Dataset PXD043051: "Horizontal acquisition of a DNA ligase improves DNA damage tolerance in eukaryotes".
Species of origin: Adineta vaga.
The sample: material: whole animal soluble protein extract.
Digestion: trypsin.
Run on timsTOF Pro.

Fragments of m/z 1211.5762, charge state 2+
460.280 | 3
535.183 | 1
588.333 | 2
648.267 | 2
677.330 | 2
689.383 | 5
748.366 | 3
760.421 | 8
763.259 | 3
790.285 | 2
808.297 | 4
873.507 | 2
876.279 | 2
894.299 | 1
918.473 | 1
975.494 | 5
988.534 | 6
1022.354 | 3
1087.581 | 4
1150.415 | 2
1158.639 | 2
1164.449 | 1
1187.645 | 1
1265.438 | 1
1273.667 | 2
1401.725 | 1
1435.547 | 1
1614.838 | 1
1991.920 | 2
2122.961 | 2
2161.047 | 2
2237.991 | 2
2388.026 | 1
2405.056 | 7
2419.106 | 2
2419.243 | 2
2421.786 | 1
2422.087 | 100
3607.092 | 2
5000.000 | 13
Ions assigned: y6 (677.330), y7 (748.366), y9 (918.473), y10 (975.494), y12 (1187.645), y16 (1614.838), y21 (2161.047), b5 (535.183), b6 (648.267), b7 (808.297), b10 (1164.449), b7-H2O (790.285)
Ranking:
#1 TC(+57.02)TGDLC(+57.02)PMQAVIGGIAAQEAMK, low
#2 TC(+57.02)TGDLC(+57.02)PMQAVLGGIAAQEAMK, low
I/L variants: identical fragment masses.
Neutral mass: 2421.138 Da
Looks chimeric with: NADMSEDMQQDAVDIATQALEK [z=2] - y4 (460.280), y5 (588.333), y6 (689.383), y7 (760.421), b7 (763.259), y8 (873.507), b8 (894.299), y9 (988.534), b9 (1022.354), b10 (1150.415), y11 (1158.639), b11 (1265.438), y12 (1273.667), y13 (1401.725), b13 (1435.547), y18 (1991.920), y19 (2122.961), y20 (2237.991)